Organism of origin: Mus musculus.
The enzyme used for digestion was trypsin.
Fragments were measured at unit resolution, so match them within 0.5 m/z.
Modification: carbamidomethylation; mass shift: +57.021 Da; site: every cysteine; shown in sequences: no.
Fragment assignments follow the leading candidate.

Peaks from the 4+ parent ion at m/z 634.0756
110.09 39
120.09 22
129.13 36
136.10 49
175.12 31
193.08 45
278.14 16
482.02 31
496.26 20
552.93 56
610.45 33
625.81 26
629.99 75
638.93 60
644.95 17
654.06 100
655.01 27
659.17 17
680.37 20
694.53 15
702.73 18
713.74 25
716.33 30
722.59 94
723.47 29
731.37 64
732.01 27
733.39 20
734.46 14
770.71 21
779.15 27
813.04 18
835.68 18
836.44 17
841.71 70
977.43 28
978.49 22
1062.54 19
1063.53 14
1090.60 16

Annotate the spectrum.
y1 175.12; y6 733.39; y9^2 552.93; y10^2 610.45; y11^2 654.06; y12^2 722.59; y12^3 482.02; y13^2 779.15; y16^3 625.81; y17^3 680.37; b5 496.26; b6 659.17; b7 716.33; b9 977.43; b10 1090.60; y11-18^2 644.95; a1 129.13; a10 1062.54; immonium H 110.09; immonium F 120.09; immonium Y 136.10; b9 isotope 978.49

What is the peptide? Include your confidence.
RGPQGYGFNLHSDKSRPGQYIR (prob. 99%)

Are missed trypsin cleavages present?
2 left uncut: after R1 and K14.

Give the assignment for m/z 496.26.
Identity of m/z 496.26: b5 - the first 5 residues (RGPQG), charge 1+.

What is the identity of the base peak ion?
The ion at m/z 654.06 is y11^2, corresponding to the last 11 residues (SDKSRPGQYIR), charge 2+.